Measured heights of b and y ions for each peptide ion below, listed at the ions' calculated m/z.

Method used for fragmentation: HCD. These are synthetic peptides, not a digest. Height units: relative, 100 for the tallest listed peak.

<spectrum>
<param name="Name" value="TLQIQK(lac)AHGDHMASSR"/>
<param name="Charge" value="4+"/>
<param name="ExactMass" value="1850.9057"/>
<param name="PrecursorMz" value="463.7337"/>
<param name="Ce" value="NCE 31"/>
<moz>420.220 499.217 634.794 534.736 215.139 175.119 430.688 551.261 698.823 349.183 860.368 344.663 688.320 503.912 755.365 343.198 466.218 997.427 276.134 651.333 423.532 1068.464 402.177 456.282 392.732 819.394 1164.601 752.372 803.346 478.238</moz>
<rel>100 82 78 76 61 51 48 47 45 29 25 24 23 20 18 15 15 13 9 9 7 5 5 4 3 3 1 1 1 1</rel>
<assignment>"y4" "y9++" "y11++" "y10++" "b2" "y1" "y8++" "y5" "y12++" "y3" "y8" "y6++" "y6" "y13+++" "y13++" "b3" "y12+++" "y9" "y5++" "b11++" "y11+++" "y10" "y7++" "b4" "b6++" "y14++" "b10" "b13++" "y7" "b12+++"</assignment>
</spectrum>

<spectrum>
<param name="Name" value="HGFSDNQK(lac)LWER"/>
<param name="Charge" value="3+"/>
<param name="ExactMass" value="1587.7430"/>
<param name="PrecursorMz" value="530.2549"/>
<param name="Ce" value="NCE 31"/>
<moz>603.325 490.241 175.119 803.441 786.317 544.215 304.162 195.088 493.720 658.258 429.188 342.156 402.224 986.433 329.633 931.500 302.166 393.662 245.624 1099.517 466.253 550.262 272.611 707.823 1045.542</moz>
<rel>100 80 42 31 31 22 19 13 12 12 12 11 6 5 5 4 3 2 1 1 1 1 1 1 1</rel>
<assignment>"y4" "y3" "y1" "y5" "b7" "b5" "y2" "b2" "b8++" "b6" "b4" "b3" "y5++" "b8" "b6++" "y6" "y4++" "b7++" "y3++" "b9" "y6++" "b9++" "b5++" "b11++" "y7"</assignment>
</spectrum>

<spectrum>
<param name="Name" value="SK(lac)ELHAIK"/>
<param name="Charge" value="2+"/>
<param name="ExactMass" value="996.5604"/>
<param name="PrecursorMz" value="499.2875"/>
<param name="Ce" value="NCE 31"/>
<moz>147.113 710.420 288.155 331.234 468.293 417.198 738.378 851.462 581.377 667.341 455.771 260.197 334.174 369.693 426.235 530.282 910.536</moz>
<rel>100 45 38 19 19 19 14 13 13 12 10 10 9 7 4 4 1</rel>
<assignment>"y1" "y6" "b2" "y3" "y4" "b3" "b6" "b7" "y5" "b5" "y7++" "y2" "b5++" "b6++" "b7++" "b4" "y7"</assignment>
</spectrum>

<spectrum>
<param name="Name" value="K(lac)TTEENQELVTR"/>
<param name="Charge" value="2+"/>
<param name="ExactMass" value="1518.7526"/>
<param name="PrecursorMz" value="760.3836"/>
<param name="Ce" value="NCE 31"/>
<moz>1218.596 302.171 988.506 859.463 175.119 375.235 276.167 1117.548 403.219 488.319 1319.644 617.362 745.420 660.326 532.261 661.304 609.802 1032.448 775.347 1145.532 373.214 559.278</moz>
<rel>100 52 50 47 46 43 35 27 27 26 24 17 14 5 5 5 2 2 2 1 1 1</rel>
<assignment>"y10" "b2" "y8" "y7" "y1" "y3" "y2" "y9" "b3" "y4" "y11" "y5" "y6" "y11++" "b4" "b5" "y10++" "b8" "b6" "b9" "y6++" "y9++"</assignment>
</spectrum>

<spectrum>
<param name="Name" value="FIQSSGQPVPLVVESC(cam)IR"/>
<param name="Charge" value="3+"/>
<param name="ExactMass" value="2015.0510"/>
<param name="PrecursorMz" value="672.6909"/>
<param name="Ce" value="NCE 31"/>
<moz>175.119 1072.582 288.203 814.427 748.362 586.329 862.445 261.160 535.266 389.218 664.308 763.377 975.529 448.234 476.250 1268.703 536.795 878.457 845.415 488.268</moz>
<rel>100 89 56 42 39 33 27 25 25 22 14 12 7 7 6 5 5 4 3 2</rel>
<assignment>"y1" "y9" "y2" "y15++" "b7" "y10++" "y7" "b2" "y4" "b3" "y5" "y6" "y8" "y3" "b4" "y11" "y9++" "y16++" "b8" "y8++"</assignment>
</spectrum>